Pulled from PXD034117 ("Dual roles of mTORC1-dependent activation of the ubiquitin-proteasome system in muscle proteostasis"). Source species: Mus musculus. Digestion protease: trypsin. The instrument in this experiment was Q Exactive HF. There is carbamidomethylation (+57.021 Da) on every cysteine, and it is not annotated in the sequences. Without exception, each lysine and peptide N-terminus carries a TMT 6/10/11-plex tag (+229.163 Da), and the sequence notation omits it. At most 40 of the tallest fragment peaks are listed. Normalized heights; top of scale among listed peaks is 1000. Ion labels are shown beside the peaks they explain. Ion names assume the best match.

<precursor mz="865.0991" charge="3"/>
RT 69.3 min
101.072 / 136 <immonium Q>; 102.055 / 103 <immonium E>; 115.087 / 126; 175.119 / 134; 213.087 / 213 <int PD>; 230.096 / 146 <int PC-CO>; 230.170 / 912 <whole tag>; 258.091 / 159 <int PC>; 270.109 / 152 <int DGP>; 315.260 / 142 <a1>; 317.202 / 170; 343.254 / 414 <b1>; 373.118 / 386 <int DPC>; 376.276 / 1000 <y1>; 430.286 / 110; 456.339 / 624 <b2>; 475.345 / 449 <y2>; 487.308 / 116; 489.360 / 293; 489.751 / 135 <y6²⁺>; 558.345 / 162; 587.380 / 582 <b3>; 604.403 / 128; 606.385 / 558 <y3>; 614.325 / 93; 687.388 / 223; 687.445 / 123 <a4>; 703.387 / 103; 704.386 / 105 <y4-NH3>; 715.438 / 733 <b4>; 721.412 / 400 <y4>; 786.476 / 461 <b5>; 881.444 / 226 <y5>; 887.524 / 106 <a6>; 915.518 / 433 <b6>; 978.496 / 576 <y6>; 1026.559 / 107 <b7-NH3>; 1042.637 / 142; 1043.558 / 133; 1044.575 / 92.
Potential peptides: {"LLMQAEQTSDGPDPCDMVK": 0.99}
Modifications: only the fixed ones; Molecular formula: C103[13C]8H183N25[15N]2O37S3; Matched intensity: 82%; Backbone bonds with an ion: 12 of 18; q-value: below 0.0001; Source protein: Voltage-dependent calcium channel subunit alpha-2/delta-1 (Cacna2d1, O08532); Protein positions: 1030-1048; Protein's organism: Mus musculus; Observed mass: 2592.275 Da; Stretches of unproven order: Q7-D13
Apparently also in the isolation window: SLGAEPLEVDLK (2+), giving 430.29 -> b2, 487.31 -> b3, 489.36 -> y2, 558.35 -> b4, 687.39 -> b5, 1042.64 -> y7